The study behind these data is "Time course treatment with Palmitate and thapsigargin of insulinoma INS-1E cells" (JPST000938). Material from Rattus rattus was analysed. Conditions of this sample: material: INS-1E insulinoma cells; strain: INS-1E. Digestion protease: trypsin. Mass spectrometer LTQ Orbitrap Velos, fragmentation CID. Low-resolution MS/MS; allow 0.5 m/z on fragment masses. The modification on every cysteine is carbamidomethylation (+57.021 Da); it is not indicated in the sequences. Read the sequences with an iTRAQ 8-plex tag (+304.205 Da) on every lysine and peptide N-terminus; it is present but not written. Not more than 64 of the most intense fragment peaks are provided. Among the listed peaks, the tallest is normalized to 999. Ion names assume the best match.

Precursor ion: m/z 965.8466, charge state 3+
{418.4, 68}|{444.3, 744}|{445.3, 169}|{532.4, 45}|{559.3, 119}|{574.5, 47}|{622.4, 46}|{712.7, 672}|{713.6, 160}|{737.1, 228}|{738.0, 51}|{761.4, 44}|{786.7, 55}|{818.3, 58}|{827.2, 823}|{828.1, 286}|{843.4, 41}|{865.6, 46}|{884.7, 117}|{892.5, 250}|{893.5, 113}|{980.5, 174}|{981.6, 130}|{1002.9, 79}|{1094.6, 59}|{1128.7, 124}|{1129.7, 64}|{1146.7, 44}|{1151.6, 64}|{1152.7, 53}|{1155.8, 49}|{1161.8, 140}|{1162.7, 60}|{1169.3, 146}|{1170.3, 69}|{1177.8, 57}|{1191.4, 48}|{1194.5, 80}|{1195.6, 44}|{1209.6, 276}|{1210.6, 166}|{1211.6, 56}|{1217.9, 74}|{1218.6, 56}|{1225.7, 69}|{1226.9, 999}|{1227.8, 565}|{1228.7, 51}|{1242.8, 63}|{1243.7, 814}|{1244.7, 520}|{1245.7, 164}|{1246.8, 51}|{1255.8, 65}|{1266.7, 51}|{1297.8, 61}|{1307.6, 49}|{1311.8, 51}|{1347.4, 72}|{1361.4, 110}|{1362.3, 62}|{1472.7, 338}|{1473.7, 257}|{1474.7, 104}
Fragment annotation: 444.3 y4+; 559.3 y5+ +D; 892.5 y8+ +GFE; 712.7 y12++; 827.2 y15++ +GGD; 884.7 y16++ +D; 1161.8 y21++; 574.5 b2+ +IR; 1128.7 b7+; 1243.7 b8+ +D; 622.4 b8++; 1472.7 b11+ +GGD; 786.7 b12++ +V; 1169.3 b18++; 1226.9 b19++ +D; 1311.8 b21++ +GI; 1361.4 b22++ +V; 1194.5 y10-NH3+; 1307.6 y11-NH3+; 1225.7 b8-H2O+; 445.3 y4+ isotope; 893.5 y8+ isotope; 1129.7 b7+ isotope; 1195.6 y10-NH3+ isotope; 1244.7 b8+ isotope; 1473.7 b11+ isotope
Peptide call: IRPTVQEDGGDVIYRGFEDGIVR, almost certain
Calculated monoisotopic mass: 2894.5193 Da; Mass error: -0.5 ppm; Cleavages seen: 10 of 22; Protein: NFU1 iron-sulfur cluster scaffold homolog, mitochondrial (Nfu1, D3ZA85); Location: 180-202; Precursor neutral mass: 2894.518 Da; Residues whose order the peaks leave open: I1-R2, P3-E7, G9-D11, I13-R15, G16-E18, G20-I21